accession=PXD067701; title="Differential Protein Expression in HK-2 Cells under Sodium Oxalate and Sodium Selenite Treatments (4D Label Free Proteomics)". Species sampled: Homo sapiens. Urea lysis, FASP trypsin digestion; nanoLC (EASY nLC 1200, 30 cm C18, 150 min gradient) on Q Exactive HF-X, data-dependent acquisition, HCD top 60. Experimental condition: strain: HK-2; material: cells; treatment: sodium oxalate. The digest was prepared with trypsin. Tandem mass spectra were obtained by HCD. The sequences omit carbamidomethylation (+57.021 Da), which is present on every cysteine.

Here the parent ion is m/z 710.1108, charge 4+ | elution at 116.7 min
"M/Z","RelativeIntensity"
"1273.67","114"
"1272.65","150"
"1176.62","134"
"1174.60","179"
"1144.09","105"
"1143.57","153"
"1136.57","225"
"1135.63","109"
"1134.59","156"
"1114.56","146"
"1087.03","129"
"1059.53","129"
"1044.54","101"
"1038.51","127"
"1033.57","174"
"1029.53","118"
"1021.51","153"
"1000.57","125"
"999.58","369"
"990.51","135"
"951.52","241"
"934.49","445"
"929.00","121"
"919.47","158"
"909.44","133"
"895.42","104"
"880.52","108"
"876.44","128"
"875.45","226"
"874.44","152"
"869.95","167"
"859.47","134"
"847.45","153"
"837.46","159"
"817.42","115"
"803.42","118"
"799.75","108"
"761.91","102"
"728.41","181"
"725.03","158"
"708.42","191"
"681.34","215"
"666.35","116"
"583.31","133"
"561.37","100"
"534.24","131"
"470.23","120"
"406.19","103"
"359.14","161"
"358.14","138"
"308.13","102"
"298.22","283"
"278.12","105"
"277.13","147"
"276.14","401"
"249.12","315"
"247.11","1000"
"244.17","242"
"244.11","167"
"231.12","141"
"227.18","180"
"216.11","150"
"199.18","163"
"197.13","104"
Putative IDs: {"EFFQIDGYVTDHIEVVQDHSALFK": "90%"}
Formula: C131H189N31O40 | Theoretical neutral mass: 2836.3708 Da | Mass error: +15.2 ppm | Explained intensity: 16% | Bond coverage: 9 of 23 | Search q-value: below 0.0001 | Source protein: KIF-binding protein (KIFBP, Q96EK5) | Protein positions: 408-431 | Organism: Homo sapiens | Order not fixed by the main ion series: E1-Q4, G7-Y8, T10-D11, H12-I13, E14-V15, V16-Q17, D18-K24
Explained peaks: 817.42 y7, 1044.54 y9, 1272.65 y11, 761.91 y13++, 869.95 y15++, 919.47 y16++, 1029.53 y18++, 1087.03 y19++, 725.03 y19+++, 1143.57 y20++, 534.24 b4-H2O, 249.12 a2